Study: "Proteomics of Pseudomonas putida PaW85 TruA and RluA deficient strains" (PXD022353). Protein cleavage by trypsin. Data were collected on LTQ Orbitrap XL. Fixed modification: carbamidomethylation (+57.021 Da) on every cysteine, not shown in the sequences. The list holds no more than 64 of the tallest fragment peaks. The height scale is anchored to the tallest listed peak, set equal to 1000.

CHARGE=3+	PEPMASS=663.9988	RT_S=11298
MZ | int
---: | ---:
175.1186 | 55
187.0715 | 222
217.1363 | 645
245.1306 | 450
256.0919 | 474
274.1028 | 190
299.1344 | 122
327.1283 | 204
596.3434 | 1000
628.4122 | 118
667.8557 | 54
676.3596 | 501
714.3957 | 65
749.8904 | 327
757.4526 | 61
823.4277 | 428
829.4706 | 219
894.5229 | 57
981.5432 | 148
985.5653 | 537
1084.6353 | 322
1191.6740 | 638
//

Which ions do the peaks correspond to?
175.1186 -> y1 +R, 628.4122 -> y6, 757.4526 -> y7 +E, 894.5229 -> y8 +H, 981.5432 -> y9 +S, 1191.6740 -> y11 +PL, 596.3434 -> y11(2+), 676.3596 -> y12(2+) +C, 749.8904 -> y13(2+) +F, 823.4277 -> y14(2+) +F, 187.0715 -> b2 +AD, 274.1028 -> b3 +S, 256.0919 -> b3-18, 327.1283 -> b4-18

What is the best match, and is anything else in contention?
ADSAFFCPLSHEGILAVR
Estimated confidence: very strong, 99%

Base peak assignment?
At m/z 596.3434: y11(2+), corresponding to the last 11 residues (PLSHEGILAVR), charge 2+.